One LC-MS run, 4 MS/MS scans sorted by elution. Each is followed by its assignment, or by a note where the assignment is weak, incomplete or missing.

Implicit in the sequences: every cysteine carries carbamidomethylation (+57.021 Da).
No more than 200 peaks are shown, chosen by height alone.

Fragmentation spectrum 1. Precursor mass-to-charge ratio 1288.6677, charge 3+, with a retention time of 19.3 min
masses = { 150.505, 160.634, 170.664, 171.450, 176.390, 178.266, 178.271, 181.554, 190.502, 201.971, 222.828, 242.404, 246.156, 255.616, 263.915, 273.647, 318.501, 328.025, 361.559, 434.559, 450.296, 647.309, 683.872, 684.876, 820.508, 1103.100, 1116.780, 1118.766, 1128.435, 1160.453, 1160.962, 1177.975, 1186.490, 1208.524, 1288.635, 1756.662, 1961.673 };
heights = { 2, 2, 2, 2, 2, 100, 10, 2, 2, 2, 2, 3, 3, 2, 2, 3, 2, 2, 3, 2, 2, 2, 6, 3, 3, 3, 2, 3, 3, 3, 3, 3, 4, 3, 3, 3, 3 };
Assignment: no reliable match

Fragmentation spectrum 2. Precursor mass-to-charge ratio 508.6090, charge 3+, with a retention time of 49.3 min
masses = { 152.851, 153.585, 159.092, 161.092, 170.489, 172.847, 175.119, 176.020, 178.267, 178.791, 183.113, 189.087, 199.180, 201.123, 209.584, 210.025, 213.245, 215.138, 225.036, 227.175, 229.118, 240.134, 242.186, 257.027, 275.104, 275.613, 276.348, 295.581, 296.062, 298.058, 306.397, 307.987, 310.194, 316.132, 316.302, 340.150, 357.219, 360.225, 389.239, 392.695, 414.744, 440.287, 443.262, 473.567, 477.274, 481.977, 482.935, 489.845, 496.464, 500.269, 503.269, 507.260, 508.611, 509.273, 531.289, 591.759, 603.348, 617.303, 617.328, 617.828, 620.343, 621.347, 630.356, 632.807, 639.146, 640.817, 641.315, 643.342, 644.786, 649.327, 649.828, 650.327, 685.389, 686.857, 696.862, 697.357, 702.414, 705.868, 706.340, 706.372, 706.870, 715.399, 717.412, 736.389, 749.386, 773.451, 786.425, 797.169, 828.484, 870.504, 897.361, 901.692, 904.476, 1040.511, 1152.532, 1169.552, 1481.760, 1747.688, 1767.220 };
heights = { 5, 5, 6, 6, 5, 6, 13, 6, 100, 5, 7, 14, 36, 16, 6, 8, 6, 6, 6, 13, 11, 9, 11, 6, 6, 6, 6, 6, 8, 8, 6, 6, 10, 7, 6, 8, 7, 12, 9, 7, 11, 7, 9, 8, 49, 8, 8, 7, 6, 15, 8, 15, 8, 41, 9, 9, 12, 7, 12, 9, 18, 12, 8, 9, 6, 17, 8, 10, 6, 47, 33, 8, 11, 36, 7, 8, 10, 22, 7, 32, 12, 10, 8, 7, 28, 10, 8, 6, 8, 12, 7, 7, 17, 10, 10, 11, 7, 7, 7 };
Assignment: LLKEYQELM(ox)NVK
Match confidence: 0.95
Annotation: 360.225 (y(3)), 620.343 (y(5)), 749.386 (y(6)), 1040.511 (y(8)), 1169.552 (y(9)), 649.327 (y(10)++), 705.868 (y(11)++), 227.175 (b(2)), 904.476 (b(7)), 443.262 (y(4)-CH4SO), 685.389 (y(6)-CH4SO), 1152.532 (y(9)-NH3), 617.328 (y(10)-CH4SO++), 640.817 (y(10)-NH3++), 696.862 (y(11)-H2O++), 697.357 (y(11)-NH3++), 199.180 (a(2)), 508.611 (precursor+++), 617.828 (y(10)-CH4SO++ M+1), 621.347 (y(5) M+1), 641.315 (y(10)-NH3++ M+1), 649.828 (y(10)++ M+1), 650.327 (y(10)++ M+2), 706.372 (y(11)++ M+1), 706.870 (y(11)++ M+2)

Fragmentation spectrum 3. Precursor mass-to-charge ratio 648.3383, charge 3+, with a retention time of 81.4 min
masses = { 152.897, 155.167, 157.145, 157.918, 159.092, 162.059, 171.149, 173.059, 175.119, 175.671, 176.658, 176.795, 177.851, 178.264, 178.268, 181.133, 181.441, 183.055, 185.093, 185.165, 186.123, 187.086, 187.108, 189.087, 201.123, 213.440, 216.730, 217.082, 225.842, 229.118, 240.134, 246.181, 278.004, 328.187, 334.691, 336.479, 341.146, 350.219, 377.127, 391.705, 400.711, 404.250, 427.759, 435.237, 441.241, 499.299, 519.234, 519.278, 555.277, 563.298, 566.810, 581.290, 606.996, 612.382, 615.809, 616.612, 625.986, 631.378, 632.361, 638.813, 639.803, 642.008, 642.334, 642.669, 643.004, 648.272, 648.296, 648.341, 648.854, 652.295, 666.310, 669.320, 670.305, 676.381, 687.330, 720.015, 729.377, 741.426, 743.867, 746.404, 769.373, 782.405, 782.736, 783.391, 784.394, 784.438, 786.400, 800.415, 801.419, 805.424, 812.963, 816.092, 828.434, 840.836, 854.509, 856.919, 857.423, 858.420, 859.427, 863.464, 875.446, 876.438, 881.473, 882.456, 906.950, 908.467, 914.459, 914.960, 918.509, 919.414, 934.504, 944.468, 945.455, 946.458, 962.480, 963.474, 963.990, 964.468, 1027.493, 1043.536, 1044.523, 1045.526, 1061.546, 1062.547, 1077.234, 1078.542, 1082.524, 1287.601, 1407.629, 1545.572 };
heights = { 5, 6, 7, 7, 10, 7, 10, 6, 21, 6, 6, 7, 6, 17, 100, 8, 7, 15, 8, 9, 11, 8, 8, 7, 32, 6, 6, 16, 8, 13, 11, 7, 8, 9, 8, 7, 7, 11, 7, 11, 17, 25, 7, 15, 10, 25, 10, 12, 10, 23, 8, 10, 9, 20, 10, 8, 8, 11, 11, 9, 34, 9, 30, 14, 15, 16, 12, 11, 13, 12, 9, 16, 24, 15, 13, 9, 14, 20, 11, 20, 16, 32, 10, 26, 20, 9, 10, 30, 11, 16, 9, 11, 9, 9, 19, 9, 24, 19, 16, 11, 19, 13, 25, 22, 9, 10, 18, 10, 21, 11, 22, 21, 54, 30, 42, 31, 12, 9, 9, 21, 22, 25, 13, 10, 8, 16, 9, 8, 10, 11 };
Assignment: (pyro)-QKSEVDIVVSEDLNGTVK
Match confidence: 0.99
Annotation: 246.181 (y(2)), 404.250 (y(4)), 631.378 (y(6)), 746.404 (y(7)), 875.446 (y(8)), 962.480 (y(9)), 1061.546 (y(10)), 240.134 (b(2)), 555.277 (b(5)), 670.305 (b(6)), 783.391 (b(7)), 882.456 (b(8)), 729.377 (y(7)-NH3), 944.468 (y(9)-H2O), 945.455 (y(9)-NH3), 1043.536 (y(10)-H2O), 1044.523 (y(10)-NH3), 800.415 (y(15)-NH3++), 652.295 (b(6)-H2O), 642.334 (precursor-H2O+++), 648.341 (precursor+++), 328.187 (VDI internal), 642.669 (precursor-H2O+++ M+1), 643.004 (precursor-H2O+++ M+2), 784.394 (b(7) M+1), 946.458 (y(9)-NH3 M+1), 1045.526 (y(10)-NH3 M+1), 1062.547 (y(10) M+1)

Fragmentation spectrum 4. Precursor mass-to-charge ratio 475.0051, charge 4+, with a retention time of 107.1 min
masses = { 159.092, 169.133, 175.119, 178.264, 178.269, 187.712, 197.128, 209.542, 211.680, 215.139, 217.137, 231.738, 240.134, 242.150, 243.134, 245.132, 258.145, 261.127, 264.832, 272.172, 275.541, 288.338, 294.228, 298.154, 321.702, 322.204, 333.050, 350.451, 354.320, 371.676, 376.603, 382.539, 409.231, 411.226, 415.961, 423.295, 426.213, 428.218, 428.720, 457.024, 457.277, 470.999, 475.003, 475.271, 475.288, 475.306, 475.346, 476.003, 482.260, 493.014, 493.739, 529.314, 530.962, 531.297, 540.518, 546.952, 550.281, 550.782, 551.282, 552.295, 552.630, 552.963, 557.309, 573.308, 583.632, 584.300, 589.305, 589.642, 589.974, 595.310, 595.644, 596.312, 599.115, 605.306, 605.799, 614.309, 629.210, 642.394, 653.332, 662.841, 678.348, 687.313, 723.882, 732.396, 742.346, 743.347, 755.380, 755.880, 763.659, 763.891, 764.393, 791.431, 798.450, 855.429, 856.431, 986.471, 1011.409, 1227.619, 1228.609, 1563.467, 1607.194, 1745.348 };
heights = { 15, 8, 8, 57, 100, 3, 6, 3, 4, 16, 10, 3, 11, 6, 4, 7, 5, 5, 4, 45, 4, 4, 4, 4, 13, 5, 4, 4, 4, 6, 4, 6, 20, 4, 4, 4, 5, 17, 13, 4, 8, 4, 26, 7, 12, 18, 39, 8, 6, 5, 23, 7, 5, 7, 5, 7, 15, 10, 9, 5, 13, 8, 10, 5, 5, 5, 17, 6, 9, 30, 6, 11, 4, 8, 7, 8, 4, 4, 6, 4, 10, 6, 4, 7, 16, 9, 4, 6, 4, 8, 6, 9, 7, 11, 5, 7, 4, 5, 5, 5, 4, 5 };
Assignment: LEKWLQLMLM(ox)WHPR
Match confidence: 0.99
Annotation: 175.119 (y(1)), 272.172 (y(2)), 409.231 (y(3)), 595.310 (y(4)), 742.346 (y(5)), 371.676 (y(5)++), 855.429 (y(6)), 428.218 (y(6)++), 986.471 (y(7)), 493.739 (y(7)++), 550.281 (y(8)++), 1227.619 (y(9)), 614.309 (y(9)++), 763.891 (y(11)++), 552.295 (y(12)+++), 243.134 (b(2)), 557.309 (b(4)), 798.450 (b(6)), 678.348 (y(5)-CH4SO), 791.431 (y(6)-CH4SO), 605.799 (y(9)-NH3++), 755.380 (y(11)-NH3++), 215.139 (a(2)), 529.314 (a(4)), 475.003 (precursor++++), 159.092 (imm. W), 428.720 (y(6)++ M+1), 550.782 (y(8)++ M+1), 551.282 (y(8)++ M+2), 596.312 (y(4) M+1), 743.347 (y(5) M+1), 755.880 (y(11)-NH3++ M+1), 764.393 (y(11)++ M+1), 856.431 (y(6) M+1)

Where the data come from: Derived from Homo sapiens. Crosslinking mass spectrometry was used to map how the IKKbeta kinase docks to a peptide from the disordered C-terminal region of IkBalpha that carries a YDDX motif. Monomeric IKKbeta mixed with the IkB peptide was crosslinked with either EDC or BS3, in replicates. Experimental condition: material: recombinant IKKbeta with IkBalpha peptide. The proteins were cleaved with trypsin. The mass spectrometer was Orbitrap Fusion Lumos.